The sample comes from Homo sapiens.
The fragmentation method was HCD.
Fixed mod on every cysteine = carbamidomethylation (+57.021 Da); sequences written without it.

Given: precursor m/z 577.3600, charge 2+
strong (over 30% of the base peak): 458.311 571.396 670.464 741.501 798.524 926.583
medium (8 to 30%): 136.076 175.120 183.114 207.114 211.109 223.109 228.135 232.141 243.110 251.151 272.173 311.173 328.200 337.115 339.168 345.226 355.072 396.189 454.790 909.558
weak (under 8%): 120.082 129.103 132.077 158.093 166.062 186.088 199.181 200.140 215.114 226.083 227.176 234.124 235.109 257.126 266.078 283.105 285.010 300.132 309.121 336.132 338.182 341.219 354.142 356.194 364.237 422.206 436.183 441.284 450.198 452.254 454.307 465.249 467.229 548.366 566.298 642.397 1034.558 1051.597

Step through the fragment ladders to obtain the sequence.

Taking the precursor at m/z 577.3600 with its charge of 2+, we get a neutral mass of 1152.705 Da.

y series, read from the C-terminus, beginning at water plus a proton (19.018):
y1 175.120: +156.102 = R
y2 232.141: +57.021 = G
y3 345.226: +113.085 = L/I
y4 458.311: +113.085 = L/I
y5 571.396: +113.085 = L/I
y6 670.464: +99.068 = V
y7 741.501: +71.037 = A
y8 798.524: +57.023 = G
y9 926.583: +128.059 = Q
Last y ion to MH+: 227.13 = maybe A + R, or L/I + N, or Q + V; order not shown

b ions, from the N-terminus, starting at a proton (1.007):
b2 228.135: +227.128 = maybe A + R, or L/I + N, or Q + V; order not shown
b3 356.194: +128.059 = Q

So far the sequence reads <227.128>QGAVLLLGR, with masses in place of the unread parts. I and L are not distinguished.

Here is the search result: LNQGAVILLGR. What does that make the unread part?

227.128 = LN (calculated 227.127)
The peptide's calculated mass is 1152.698 Da.

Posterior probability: 98%
Marked peaks:
175.120  y1
232.141  y2
345.226  y3
458.311  y4
571.396  y5
670.464  y6
741.501  y7
798.524  y8
926.583  y9
228.135  b2
356.194  b3
158.093  y1-NH3
215.114  y2-NH3
441.284  y4-NH3
909.558  y9-NH3
211.109  b2-NH3
338.182  b3-H2O
339.168  b3-NH3
396.189  b4-NH3
467.229  b5-NH3
566.298  b6-NH3
200.140  a2
328.200  a3
186.088  int. QG
199.181  int. IL-CO
227.176  int. IL
243.110  int. NQ
257.126  int. QGA
300.132  int. NQG
341.219  int. GAVI